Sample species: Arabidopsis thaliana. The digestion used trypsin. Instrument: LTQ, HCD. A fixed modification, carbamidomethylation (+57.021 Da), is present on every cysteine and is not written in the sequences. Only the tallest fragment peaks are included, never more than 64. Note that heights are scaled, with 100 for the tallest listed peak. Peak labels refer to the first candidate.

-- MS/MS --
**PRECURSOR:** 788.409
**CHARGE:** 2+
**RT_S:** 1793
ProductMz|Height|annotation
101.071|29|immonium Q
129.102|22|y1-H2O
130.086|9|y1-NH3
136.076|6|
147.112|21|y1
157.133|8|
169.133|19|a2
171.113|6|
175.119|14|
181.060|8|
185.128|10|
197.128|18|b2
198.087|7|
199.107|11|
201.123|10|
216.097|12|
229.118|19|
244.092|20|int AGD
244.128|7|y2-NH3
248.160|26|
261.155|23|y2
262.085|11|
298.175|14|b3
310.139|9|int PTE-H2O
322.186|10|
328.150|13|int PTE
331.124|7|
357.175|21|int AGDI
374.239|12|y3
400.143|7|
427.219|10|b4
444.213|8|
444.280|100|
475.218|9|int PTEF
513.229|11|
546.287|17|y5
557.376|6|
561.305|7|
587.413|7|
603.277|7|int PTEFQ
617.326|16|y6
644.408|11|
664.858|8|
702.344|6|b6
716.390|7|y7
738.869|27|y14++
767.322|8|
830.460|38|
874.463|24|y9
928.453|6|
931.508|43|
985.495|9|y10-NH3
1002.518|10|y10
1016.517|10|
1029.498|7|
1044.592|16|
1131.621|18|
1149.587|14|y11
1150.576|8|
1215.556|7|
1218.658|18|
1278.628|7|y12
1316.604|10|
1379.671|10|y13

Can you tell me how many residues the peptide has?
Length: 15 residues.

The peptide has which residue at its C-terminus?
Lysine (K).

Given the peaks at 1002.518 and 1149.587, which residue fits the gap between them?
The interval measures 147.069 and matches phenylalanine (F), residue mass 147.068.

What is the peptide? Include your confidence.
VPTEFQGTVAGDINK
Match confidence: 0.90

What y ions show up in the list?
y1, y2, y3, y5, y6, y7, y9, y10, y11, y12, y13 and y14.

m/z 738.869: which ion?
m/z 738.869: y14++, the last 14 residues (PTEFQGTVAGDINK), charge 2+.